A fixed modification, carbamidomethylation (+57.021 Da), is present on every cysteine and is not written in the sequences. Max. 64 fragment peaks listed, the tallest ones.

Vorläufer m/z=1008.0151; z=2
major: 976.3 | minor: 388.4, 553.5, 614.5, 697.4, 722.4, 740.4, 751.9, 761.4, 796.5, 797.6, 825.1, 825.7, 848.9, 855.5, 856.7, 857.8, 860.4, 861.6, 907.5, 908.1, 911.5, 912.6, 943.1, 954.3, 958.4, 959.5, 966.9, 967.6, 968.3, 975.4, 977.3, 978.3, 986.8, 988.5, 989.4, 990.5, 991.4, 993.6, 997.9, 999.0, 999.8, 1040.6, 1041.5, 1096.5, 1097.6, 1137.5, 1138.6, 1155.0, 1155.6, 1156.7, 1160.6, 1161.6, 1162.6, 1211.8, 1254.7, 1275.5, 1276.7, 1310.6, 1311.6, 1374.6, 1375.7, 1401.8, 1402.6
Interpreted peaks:
614.5 → y(5)
761.4 → y(6) +M[+15.9949]
860.4 → y(7) +V
975.4 → y(8) +D
1160.6 → y(10) +GK
1275.5 → y(11) +D
1374.6 → y(12) +V
907.5 → y(16)^2
740.4 → b(7)
855.5 → b(8) +D
1040.6 → b(10) +GK
1155.6 → b(11) +D
1254.7 → b(12) +V
1401.8 → b(13) +M[+15.9949]
722.4 → b(7)-H2O
1137.5 → b(11)-H2O
999.0 → parent-H2O^2
861.6 → y(7)+i
1041.5 → b(10)+i
1156.7 → b(11)+i
1161.6 → y(10)+i
1276.7 → y(11)+i
1375.7 → y(12)+i
1402.6 → b(13)+i
First choice: SNTPIKVDGKDVM[+15.9949]PEVNR
Confidence in the match: confident, 99%
Modifications: oxidation on M13
Monoisotopic mass: 2014.0153 Da
Precursor mass error: +0.2 ppm
Intensity explained: 32%
Backbone bonds with an ion: 8 of 17
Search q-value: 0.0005
Observed mass: 2014.016 Da
Order taken from the database: S1-N2, T3-K6, G9-K10, P14-R18

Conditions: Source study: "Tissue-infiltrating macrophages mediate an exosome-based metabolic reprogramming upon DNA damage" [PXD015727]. Biological source: Mus musculus. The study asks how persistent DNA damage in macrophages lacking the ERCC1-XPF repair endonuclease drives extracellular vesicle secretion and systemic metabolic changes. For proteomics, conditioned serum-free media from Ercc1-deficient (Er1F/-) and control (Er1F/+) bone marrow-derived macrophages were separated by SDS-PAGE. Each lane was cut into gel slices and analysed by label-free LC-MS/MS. The sample: run type: fraction series; material: bone marrow-derived macrophage conditioned medium; medium: serum-free medium; time: 24 hours culture; extract: SDS-PAGE gel slices, in-gel trypsin digest. Protease: trypsin. Instrument for these spectra: LTQ Orbitrap. Low-resolution MS/MS; allow 0.5 m/z on fragment masses.